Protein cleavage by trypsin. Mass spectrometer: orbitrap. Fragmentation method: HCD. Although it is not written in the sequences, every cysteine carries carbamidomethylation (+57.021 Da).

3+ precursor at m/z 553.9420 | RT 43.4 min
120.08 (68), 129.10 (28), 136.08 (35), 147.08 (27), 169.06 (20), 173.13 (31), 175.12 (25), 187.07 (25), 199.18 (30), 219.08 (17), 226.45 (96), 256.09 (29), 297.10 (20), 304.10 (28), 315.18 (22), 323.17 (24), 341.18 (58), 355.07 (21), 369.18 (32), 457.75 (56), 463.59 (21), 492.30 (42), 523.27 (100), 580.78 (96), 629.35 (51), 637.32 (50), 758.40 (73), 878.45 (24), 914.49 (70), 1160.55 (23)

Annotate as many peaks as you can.
120.08 (immonium F), 169.06 (b2-H2O), 175.12 (y1), 187.07 (b2), 256.09 (b3-H2O), 304.10 (int. DMG), 315.18 (y5^2+), 369.18 (b4-H2O), 457.75 (y8^2+), 492.30 (y4), 523.27 (y9^2+), 580.78 (y10^2+), 629.35 (y5), 637.32 (y11^2+), 758.40 (y6), 914.49 (y8), 1160.55 (y10)

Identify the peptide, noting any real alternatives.
1) EGSLIDMGVEHGFIR, almost certain, 99%

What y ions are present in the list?
y1, y4, y5, y6, y8, y9, y10 and y11.

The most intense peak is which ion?
m/z 523.27 is labelled y9^2+, which refers to the last 9 residues (MGVEHGFIR), charge 2+.

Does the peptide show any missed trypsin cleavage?
The peptide contains none.